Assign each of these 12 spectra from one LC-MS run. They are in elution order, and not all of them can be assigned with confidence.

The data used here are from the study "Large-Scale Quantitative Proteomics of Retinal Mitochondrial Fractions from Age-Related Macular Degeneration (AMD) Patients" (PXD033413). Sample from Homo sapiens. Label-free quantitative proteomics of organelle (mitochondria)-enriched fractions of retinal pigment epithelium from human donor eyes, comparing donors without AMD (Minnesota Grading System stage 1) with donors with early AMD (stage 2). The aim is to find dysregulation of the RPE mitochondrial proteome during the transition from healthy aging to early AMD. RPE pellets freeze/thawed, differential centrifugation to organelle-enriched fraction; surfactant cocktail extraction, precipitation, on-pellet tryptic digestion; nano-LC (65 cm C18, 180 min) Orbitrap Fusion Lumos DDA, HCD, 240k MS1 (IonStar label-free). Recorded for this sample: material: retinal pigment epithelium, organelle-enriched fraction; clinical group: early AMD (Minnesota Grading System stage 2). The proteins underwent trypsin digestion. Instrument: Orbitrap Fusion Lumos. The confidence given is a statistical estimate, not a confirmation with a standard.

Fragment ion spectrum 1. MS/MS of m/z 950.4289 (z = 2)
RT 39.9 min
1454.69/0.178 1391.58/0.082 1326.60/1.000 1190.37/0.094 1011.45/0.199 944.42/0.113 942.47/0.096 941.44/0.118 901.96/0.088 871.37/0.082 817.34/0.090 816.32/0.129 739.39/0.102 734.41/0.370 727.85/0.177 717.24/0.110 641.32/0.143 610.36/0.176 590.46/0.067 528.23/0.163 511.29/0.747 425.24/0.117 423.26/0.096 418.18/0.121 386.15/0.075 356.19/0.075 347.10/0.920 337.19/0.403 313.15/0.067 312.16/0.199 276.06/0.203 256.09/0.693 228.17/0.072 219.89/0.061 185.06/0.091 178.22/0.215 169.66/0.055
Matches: {"DC[+57.0215]AVKPC[+57.0215]QSDEVPD[-18.0106]GIK": "85%", "other": "15%"}
Labelled peaks: y5 at 511.29, y6 at 610.36, y7 at 739.39, y12 at 1326.60, y13 at 1454.69, y13^2 at 727.85, b2 at 276.06, b3 at 347.10, int(VK) at 228.17, int(PC[+57.0215]Q) at 386.15

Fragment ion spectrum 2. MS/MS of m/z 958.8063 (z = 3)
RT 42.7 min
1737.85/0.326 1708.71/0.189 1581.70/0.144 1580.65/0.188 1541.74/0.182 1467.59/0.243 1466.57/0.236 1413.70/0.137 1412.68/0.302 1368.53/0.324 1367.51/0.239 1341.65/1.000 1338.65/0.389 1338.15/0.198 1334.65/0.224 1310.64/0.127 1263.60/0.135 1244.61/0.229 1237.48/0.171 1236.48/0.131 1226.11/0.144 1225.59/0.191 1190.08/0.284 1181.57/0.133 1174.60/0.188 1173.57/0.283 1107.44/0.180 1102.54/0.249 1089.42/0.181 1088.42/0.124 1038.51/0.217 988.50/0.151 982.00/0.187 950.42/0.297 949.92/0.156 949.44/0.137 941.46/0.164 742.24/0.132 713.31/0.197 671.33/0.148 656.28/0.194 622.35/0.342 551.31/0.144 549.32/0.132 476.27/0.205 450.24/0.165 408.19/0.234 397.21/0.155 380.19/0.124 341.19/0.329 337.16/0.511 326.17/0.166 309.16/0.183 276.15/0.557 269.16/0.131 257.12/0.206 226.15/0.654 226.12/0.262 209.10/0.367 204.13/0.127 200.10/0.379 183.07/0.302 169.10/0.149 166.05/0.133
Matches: {"AQGPAASAEEPKPVEAPAANSD[-18.0106]QTVTVKE": "55%", "AQGPAASAEEPKPVEAPAANSDQT[-18.0106]VTVKE": "20%", "AQGPAASAEEPKPVEAPAANS[-18.0106]DQTVTVKE": "15%", "other": "10%"}
Labelled peaks (top candidate): y2 at 276.15, y4 at 476.27, y9 at 988.50, y10 at 1102.54, y11 at 1173.57, y12 at 1244.61, y13 at 1341.65, y13^2 at 671.33, y14 at 1412.68, y15 at 1541.74, y17 at 1737.85, y19^2 at 982.00, y23^2 at 1190.08, y24^2 at 1225.59, y27^2 at 1338.15, b2 at 200.10, b3 at 257.12, y23-NH3^2 at 1181.57, b2-NH3 at 183.07, b5-NH3 at 408.19, int(PA) at 169.10, int(GPA) at 226.12, int(PK) at 226.15, int(PVE) at 326.17, int(PVEA) at 397.21, int(PKPVE) at 551.31, int(PKPVEA) at 622.35, y27^2 M+1 at 1338.65

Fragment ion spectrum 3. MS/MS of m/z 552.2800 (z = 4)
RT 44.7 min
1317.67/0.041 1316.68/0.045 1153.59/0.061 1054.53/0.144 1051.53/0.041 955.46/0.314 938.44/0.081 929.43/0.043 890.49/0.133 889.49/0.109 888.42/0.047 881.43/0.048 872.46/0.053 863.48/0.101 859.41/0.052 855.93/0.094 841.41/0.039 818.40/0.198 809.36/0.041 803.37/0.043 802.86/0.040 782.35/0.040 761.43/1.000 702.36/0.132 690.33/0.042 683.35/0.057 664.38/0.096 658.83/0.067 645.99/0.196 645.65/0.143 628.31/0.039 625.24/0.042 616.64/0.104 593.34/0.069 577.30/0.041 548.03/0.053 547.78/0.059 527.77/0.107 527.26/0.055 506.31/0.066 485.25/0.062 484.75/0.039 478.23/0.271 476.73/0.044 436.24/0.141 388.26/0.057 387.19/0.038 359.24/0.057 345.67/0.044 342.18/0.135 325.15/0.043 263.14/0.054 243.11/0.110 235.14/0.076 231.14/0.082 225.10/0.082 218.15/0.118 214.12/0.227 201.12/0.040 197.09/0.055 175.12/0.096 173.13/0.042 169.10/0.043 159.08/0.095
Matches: {"TGISHGHTVYVVHD[-18.0106]GFEGLAK": "75%", "TGISHGHTVYVVHDGFE[-18.0106]GLAK": "10%", "other": "15%"}
Labelled peaks (top candidate): y2 at 218.15, y4 at 388.26, y8 at 818.40, y9 at 955.46, y9^2 at 478.23, y10 at 1054.53, y10^2 at 527.77, y11 at 1153.59, y11^2 at 577.30, y12^2 at 658.83, y16^2 at 855.93, y17^3 at 616.64, y18^3 at 645.65, y19^3 at 683.35, y20^3 at 702.36, b2 at 159.08, b7 at 690.33, b7^2 at 345.67, b10^2 at 527.26, b18^2 at 938.44, y2-NH3 at 201.12, b8-H2O^2 at 387.19, b18-H2O^2 at 929.43, precursor-H2O^4 at 547.78, precursor-NH3^4 at 548.03, int(SH) at 225.10, int(VY-CO) at 235.14, int(VY) at 263.14, y18^3 M+1 at 645.99

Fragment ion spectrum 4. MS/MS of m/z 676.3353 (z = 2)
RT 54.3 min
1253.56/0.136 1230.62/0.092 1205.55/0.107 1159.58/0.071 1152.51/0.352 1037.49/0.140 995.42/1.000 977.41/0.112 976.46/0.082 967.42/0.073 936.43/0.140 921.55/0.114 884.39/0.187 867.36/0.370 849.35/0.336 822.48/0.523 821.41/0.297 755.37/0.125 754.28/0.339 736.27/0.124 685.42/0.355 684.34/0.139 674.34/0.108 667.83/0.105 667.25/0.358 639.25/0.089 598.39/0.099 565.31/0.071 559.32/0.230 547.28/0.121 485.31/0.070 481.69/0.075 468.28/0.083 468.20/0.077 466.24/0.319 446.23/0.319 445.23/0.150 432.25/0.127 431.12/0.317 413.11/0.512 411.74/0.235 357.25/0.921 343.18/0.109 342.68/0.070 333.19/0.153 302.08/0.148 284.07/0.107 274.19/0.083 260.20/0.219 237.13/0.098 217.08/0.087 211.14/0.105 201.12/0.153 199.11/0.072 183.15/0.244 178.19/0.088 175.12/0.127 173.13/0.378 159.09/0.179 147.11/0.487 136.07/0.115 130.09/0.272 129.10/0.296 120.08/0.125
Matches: {"C[+39.9949]GTEVHSLQPLK": "70%", "other": "30%"}
Labelled peaks: y1 at 147.11, y2 at 260.20, y3 at 357.25, y4 at 485.31, y5 at 598.39, y6 at 685.42, y7 at 822.48, y7^2 at 411.74, y8 at 921.55, b3 at 302.08, b4 at 431.12, b6 at 667.25, b7 at 754.28, b8 at 867.36, b9 at 995.42, b11 at 1205.55, y1-H2O at 129.10, y1-NH3 at 130.09, y4-NH3 at 468.28, b3-H2O at 284.07, b4-H2O at 413.11, b7-H2O at 736.27, b8-H2O at 849.35, b9-H2O at 977.41, a6 at 639.25, a9 at 967.42, int(SL-CO) at 173.13, int(PL-CO) at 183.15, int(SL) at 201.12, int(PL) at 211.14, int(VH) at 237.13, int(HSLQ) at 466.24

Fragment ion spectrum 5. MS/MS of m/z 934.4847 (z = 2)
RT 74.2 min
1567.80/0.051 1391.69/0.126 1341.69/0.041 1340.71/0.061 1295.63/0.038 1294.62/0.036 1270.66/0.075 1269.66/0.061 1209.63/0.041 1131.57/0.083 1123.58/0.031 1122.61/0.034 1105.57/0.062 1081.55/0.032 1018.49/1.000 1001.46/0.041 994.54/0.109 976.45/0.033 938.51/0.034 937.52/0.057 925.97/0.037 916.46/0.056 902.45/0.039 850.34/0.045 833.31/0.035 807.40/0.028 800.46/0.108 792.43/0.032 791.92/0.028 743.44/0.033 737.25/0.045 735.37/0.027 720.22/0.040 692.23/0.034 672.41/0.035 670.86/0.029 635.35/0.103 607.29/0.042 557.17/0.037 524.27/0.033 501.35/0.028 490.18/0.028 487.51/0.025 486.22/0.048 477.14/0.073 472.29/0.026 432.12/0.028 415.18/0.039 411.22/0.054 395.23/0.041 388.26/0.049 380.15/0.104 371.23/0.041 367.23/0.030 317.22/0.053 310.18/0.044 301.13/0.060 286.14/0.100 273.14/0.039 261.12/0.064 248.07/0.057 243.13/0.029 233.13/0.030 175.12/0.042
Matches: {"IGDLQ[+0.9840]AFQGHGAGNLAGLK": "95%"}
Labelled peaks: y3 at 317.22, y4 at 388.26, y5 at 501.35, y7 at 672.41, y8 at 743.44, y9 at 800.46, y10 at 937.52, y11 at 994.54, y12 at 1122.61, y13 at 1269.66, y13^2 at 635.35, y14 at 1340.71, y14^2 at 670.86, y15^2 at 735.37, y16^2 at 791.92, b3 at 286.14, y4-NH3 at 371.23, y12-NH3 at 1105.57, precursor-NH3^2 at 925.97, int(GDLQ[+0.9840]) at 415.18, y13 M+1 at 1270.66

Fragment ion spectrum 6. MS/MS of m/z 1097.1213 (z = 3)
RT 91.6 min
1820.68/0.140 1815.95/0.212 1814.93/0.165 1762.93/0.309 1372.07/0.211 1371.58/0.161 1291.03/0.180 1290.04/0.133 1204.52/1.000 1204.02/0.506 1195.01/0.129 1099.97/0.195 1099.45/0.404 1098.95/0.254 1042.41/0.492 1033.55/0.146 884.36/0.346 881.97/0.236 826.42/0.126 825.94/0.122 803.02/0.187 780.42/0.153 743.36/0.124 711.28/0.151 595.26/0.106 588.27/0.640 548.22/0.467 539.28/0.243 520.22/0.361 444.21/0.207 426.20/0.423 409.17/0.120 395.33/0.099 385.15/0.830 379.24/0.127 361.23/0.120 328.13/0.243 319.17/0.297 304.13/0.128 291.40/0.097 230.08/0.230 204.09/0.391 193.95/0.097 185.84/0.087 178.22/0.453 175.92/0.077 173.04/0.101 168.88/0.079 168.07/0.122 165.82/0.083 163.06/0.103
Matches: {"C[+39.9949]LAGYYGDPIIGSGDHC[+57.0215]RPC[+57.0215]PC[+57.0215]PDGPDSGR": "40%", "other": "60%"}
Labelled peaks: y3 at 319.17, y6 at 588.27, y15^2 at 884.36, y19^2 at 1042.41, y20^2 at 1098.95, y22^2 at 1204.02, y24^2 at 1290.04, y25^2 at 1371.58, b3 at 328.13, b4 at 385.15, b5 at 548.22, b6 at 711.28, y22-H2O^2 at 1195.01, a5 at 520.22, y20^2 M+1 at 1099.45, y22^2 M+1 at 1204.52

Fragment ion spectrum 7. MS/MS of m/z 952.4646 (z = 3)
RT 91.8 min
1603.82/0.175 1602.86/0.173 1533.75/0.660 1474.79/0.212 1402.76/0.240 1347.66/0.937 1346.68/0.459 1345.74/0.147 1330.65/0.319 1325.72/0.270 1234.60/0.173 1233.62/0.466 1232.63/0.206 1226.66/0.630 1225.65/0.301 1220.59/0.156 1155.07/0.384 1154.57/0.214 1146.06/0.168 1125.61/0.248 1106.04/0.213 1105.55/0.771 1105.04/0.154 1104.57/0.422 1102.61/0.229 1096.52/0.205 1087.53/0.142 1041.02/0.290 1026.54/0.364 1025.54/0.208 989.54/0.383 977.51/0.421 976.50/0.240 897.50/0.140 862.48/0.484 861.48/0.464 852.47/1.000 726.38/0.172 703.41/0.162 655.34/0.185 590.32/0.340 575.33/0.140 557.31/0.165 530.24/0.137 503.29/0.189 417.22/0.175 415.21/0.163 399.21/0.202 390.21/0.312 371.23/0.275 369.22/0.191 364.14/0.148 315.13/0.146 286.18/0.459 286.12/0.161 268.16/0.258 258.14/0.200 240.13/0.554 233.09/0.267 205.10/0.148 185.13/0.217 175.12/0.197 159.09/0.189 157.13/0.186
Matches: {"LATMMVQGQ[+0.9840]EYEAGGSVIHPLNLHMK": "45%", "LATMMVQ[+0.9840]GQEYEAGGSVIHPLNLHMK": "5%", "other": "50%"}
Labelled peaks (top candidate): y3 at 415.21, y7 at 852.47, y8 at 989.54, y9 at 1102.61, y12 at 1345.74, y13 at 1402.76, y15 at 1602.86, y19^2 at 1041.02, y20^2 at 1105.04, y21^2 at 1154.57, b2 at 185.13, b3 at 286.18, b4 at 417.22, y20-NH3^2 at 1096.52, y21-NH3^2 at 1146.06, b3-H2O at 268.16, b4-H2O at 399.21, b5-H2O at 530.24, a2 at 157.13, int(QGQ[+0.9840]) at 315.13, int(TMM) at 364.14, int(PLNLH) at 575.33, y21^2 M+1 at 1155.07

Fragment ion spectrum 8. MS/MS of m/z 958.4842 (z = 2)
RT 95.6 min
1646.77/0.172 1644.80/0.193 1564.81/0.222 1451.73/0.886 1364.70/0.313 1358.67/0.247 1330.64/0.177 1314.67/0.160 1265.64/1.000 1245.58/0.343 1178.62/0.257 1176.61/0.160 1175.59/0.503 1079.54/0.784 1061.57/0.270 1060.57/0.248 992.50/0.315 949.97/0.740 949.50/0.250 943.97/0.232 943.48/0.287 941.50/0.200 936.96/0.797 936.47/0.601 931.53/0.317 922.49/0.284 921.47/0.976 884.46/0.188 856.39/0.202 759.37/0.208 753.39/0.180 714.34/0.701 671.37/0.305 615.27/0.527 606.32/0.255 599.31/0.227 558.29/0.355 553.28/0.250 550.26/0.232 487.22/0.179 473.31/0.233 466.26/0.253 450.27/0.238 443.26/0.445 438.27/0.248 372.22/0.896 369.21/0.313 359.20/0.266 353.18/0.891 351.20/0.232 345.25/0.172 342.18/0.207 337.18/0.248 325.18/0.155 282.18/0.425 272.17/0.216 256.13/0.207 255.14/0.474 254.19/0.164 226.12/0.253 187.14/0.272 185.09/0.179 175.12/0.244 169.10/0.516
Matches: {"TLD[-18.0106]SWRDEFLIQASPR": "50%", "T[-18.0106]LDSWRDEFLIQASPR": "20%", "TLDS[-18.0106]WRDEFLIQASPR": "15%", "other": "15%"}
Labelled peaks (top candidate): y1 at 175.12, y2 at 272.17, y3 at 359.20, y5 at 558.29, y6 at 671.37, y8 at 931.53, y8^2 at 466.26, y9 at 1060.57, y10 at 1175.59, b7 at 856.39, b10 at 1245.58, b11 at 1358.67, b14 at 1644.80, y2-NH3 at 255.14, y3-NH3 at 342.18, y11-NH3 at 1314.67, a2 at 187.14, precursor-NH3^2 at 949.97, int(ASP) at 256.13, y9 M+1 at 1061.57

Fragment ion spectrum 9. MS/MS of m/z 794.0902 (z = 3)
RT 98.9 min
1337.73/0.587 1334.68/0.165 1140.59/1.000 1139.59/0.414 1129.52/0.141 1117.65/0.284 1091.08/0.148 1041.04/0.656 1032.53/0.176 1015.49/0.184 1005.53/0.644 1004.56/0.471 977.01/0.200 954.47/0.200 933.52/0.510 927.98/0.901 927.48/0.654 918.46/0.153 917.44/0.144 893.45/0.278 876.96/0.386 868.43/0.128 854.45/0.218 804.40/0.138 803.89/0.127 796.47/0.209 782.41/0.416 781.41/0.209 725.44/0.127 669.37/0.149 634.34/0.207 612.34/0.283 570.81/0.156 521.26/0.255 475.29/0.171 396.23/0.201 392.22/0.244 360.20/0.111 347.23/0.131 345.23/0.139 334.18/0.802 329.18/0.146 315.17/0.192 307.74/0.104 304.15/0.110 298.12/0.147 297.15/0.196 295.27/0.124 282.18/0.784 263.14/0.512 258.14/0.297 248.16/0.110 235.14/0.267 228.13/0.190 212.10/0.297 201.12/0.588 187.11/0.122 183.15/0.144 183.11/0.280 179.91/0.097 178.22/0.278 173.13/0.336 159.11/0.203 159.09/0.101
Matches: {"ISVAGVTS[+27.9949]SNVGYLAHAIHQVTK": "45%", "ISVAGVTSS[+27.9949]NVGYLAHAIHQVTK": "45%", "other": "10%"}
Labelled peaks (top candidate): y2 at 248.16, y3 at 347.23, y4 at 475.29, y5 at 612.34, y6 at 725.44, y7 at 796.47, y8 at 933.52, y9 at 1004.56, y10 at 1117.65, y12 at 1337.73, y12^2 at 669.37, y16^2 at 876.96, y17^2 at 927.48, y18^2 at 977.01, y19^2 at 1005.53, y20^2 at 1041.04, b2 at 201.12, y16-NH3^2 at 868.43, y17-H2O^2 at 918.46, y20-NH3^2 at 1032.53, b2-H2O at 183.11, b3-H2O at 282.18, a2 at 173.13, int(SV-CO) at 159.11, int(SV) at 187.11, int(QV) at 228.13, int(SVA) at 258.14, int(SVAG) at 315.17, int(QVT) at 329.18, int(GYL) at 334.18, y17^2 M+1 at 927.98

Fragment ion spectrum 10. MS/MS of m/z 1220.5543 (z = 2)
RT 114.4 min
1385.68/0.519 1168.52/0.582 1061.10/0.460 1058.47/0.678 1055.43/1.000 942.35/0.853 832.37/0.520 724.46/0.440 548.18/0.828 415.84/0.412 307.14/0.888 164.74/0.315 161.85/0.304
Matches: {"C[+39.9949]EAFGWHAIIVDGHSVEELC[+57.0215]K": "35%", "other": "65%"}
Labelled peaks: y2 at 307.14, y12 at 1385.68, b5 at 548.18, b8 at 942.35, b9 at 1055.43, b10 at 1168.52, b15^2 at 832.37

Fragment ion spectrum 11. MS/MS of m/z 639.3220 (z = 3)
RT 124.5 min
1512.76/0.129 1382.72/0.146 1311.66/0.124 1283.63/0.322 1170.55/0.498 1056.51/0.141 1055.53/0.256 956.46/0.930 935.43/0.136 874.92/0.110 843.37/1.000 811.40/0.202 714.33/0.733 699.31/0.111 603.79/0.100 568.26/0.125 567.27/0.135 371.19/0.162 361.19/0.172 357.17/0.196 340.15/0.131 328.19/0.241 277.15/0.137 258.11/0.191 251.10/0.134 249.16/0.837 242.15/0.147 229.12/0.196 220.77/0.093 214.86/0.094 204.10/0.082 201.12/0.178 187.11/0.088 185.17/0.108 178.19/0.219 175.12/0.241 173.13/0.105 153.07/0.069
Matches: {"YLQEVIDVLETD[-18.0106]GHFR": "65%", "YLQEVIDVLET[-18.0106]DGHFR": "25%"}
Labelled peaks (top candidate): y1 at 175.12, y6 at 714.33, y7 at 843.37, y8 at 956.46, y9 at 1055.53, y10 at 1170.55, y11 at 1283.63, b2 at 277.15, y14-H2O^2 at 811.40, a2 at 249.16, int(EV-CO) at 201.12, int(EV) at 229.12, int(LQ) at 242.15, int(QE) at 258.11, int(VID) at 328.19, int(QEV) at 357.17

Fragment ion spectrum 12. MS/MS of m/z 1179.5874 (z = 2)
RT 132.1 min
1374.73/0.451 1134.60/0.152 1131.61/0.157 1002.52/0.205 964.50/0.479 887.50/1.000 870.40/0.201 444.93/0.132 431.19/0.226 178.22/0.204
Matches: {"PFADPDLNNPFKDPSVTQVTR": "90%"}
Labelled peaks: y8 at 887.50, y9 at 1002.52, y12 at 1374.73, y17^2 at 964.50, b4 at 431.19, b8 at 870.40